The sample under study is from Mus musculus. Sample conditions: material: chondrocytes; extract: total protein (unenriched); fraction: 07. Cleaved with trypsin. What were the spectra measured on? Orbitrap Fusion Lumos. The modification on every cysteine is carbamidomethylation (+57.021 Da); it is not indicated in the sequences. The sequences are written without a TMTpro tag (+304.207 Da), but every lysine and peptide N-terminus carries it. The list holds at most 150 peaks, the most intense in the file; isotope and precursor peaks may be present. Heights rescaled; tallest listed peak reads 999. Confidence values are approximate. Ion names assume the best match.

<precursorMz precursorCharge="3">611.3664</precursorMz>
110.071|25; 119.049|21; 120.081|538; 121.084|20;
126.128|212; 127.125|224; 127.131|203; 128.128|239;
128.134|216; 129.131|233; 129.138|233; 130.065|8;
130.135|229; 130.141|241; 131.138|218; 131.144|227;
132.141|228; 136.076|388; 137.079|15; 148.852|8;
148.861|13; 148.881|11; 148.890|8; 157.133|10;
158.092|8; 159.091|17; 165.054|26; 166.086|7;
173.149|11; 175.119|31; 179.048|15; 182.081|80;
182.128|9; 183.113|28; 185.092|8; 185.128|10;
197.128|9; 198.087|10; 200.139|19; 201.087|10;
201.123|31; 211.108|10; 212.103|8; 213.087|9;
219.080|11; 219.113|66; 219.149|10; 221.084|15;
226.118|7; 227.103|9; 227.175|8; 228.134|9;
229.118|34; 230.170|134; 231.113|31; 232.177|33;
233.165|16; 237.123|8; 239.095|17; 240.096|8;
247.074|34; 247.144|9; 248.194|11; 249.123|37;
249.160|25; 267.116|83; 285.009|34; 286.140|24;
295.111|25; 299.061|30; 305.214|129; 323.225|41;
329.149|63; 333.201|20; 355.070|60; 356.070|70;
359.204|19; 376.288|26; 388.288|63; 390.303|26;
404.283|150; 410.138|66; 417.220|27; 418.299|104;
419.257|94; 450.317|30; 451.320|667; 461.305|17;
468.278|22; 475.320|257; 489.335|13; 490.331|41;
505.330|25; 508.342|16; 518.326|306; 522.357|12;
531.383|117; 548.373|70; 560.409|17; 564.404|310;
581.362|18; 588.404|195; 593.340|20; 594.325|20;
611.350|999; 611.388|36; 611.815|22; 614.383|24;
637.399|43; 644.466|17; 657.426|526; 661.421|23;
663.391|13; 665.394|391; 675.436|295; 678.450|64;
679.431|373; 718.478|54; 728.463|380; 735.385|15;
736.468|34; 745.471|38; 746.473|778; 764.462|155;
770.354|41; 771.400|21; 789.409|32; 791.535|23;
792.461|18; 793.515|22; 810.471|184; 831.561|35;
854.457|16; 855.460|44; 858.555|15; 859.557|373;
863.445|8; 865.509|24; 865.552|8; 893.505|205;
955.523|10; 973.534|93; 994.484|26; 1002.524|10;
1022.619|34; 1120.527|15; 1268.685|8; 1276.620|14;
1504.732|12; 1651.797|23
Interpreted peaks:
m/z 451.32: y1 +K
m/z 564.40: y2 +L
m/z 679.43: y3 +D
m/z 810.47: y4 +M
m/z 973.53: y5 +Y
m/z 404.28: b1 +V
m/z 475.32: b2 +A
m/z 588.40: b3 +I
m/z 675.44: b4 +S
m/z 746.47: b5 +A
m/z 859.56: b6 +I
m/z 1022.62: b7 +Y
m/z 1268.69: b9 +MD
m/z 661.42: y3-H2O
m/z 792.46: y4-H2O
m/z 955.52: y5-H2O
m/z 657.43: b4-H2O
m/z 728.46: b5-H2O
m/z 376.29: a1
m/z 560.41: a3
m/z 718.48: a5
m/z 831.56: a6
m/z 157.13: int(AI-CO)
m/z 183.11: int(IS-H2O)
m/z 185.13: int(AI)
m/z 201.12: int(IS)
m/z 219.08: int(MD-CO)
m/z 229.12: int(DL)
m/z 247.07: int(MD)
m/z 267.12: int(YM-CO)
m/z 295.11: int(YM)
m/z 410.14: int(YMD)
m/z 136.08: imm Y
m/z 305.21: whole tag
m/z 126.13: reporter
m/z 127.13: reporter
m/z 127.13: reporter
m/z 128.13: reporter
m/z 128.13: reporter
m/z 129.13: reporter
m/z 129.14: reporter
m/z 130.14: reporter
m/z 130.14: reporter
m/z 131.14: reporter
m/z 131.14: reporter
m/z 132.14: reporter
m/z 137.08: imm Y isotope
Best hit: VAISAIYMDLK
Probability correct: 99%
Modified residues: only the fixed ones | Monoisotopic mass: 1831.0774 Da | Precursor error: -0.0 ppm | Intensity explained: 62% | Bonds covered: 10 of 10 | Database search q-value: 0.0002 | Protein match: Exopolyphosphatase PRUNE1 (Prune1, Q8BIW1) | Protein positions: 248-258 | Precursor neutral mass: 1831.077 Da